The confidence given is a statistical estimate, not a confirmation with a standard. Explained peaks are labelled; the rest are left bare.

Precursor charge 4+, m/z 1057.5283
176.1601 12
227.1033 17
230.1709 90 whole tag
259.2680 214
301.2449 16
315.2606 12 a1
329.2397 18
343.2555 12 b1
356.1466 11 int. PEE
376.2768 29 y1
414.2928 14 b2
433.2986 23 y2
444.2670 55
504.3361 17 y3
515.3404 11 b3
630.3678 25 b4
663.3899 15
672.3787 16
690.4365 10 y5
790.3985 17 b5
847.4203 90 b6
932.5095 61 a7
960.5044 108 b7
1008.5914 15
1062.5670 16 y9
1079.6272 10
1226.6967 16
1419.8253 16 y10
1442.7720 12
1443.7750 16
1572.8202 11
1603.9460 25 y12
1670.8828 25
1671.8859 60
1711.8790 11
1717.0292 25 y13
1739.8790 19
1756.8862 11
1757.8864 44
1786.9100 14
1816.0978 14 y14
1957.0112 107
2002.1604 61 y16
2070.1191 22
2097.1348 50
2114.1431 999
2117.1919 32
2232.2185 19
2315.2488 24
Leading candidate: [+229.1629]-LATDC[+57.0215]GIPEENC[+57.0215]FIM[+15.9949]DNGEVLALK[+229.1629]GDEASVAGK[+229.1629], 0.90
Modifications: a TMT 6/10/11-plex tag on the N-terminus, carbamidomethylation on C5, carbamidomethylation on C12, oxidation on M15, a TMT 6/10/11-plex tag on K24 and a TMT 6/10/11-plex tag on K33
Chemical formula: C172[13C]12H299N42[15N]3O61S3
Calculated monoisotopic mass: 4226.1154 Da
Mass error: -7.4 ppm
Intensity explained: 27%
Cleavages seen: 17 of 32
Order not fixed by the main ion series: P8-N17, G18-E19, A22-L23, G25-A28, S29-V30

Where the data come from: The biological source of the sample is Bacillus subtilis PY79. The sample: strain: PY79; material: mature spores; extract: high pH reversed-phase peptide fraction; fraction: 3. Proteins were digested with trypsin. Acquired on Orbitrap Fusion.